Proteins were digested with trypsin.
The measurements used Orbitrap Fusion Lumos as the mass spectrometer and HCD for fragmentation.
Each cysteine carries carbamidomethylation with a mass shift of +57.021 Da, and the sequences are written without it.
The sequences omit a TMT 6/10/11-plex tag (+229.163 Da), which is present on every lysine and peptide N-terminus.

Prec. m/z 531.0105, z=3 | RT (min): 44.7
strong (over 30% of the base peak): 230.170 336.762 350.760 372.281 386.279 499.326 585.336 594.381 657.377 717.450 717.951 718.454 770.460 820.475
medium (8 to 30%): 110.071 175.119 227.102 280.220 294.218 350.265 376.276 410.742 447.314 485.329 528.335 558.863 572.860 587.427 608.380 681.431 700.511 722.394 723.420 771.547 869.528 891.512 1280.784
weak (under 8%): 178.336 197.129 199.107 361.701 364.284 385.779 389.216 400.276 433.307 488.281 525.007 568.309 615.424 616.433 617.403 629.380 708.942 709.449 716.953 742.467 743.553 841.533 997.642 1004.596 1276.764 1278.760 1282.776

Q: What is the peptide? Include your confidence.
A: KLAPEFAK
Conf.: 0.99
Close rivals: n/a

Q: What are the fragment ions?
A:
internal-PE-CO: 199.11
internal-PE: 227.10
cleaved tag: 230.17
b(1)^2: 294.22
b(2)^2: 350.76
y(1): 376.28
b(3)^2: 386.28
y(5)^2: 410.74
y(2): 447.31
b(5)^2: 499.33
p-H2O^3: 525.01
b(6)^2: 572.86
b(1): 587.43
y(3): 594.38
b(7)^2: 608.38
b(2): 700.51
y(4): 723.42
a(3): 743.55
b(3): 771.55
y(5): 820.48
y(6): 891.51
b(5): 997.64
y(7): 1004.60

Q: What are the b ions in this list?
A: b1, b2, b3, b5, b6 and b7.

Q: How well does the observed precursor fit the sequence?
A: Referenced to the computed m/z of 531.0111, the error is -1.1 ppm.

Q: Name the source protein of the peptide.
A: Peroxiredoxin-6 (PRDX6, P30041), residues 56 to 63.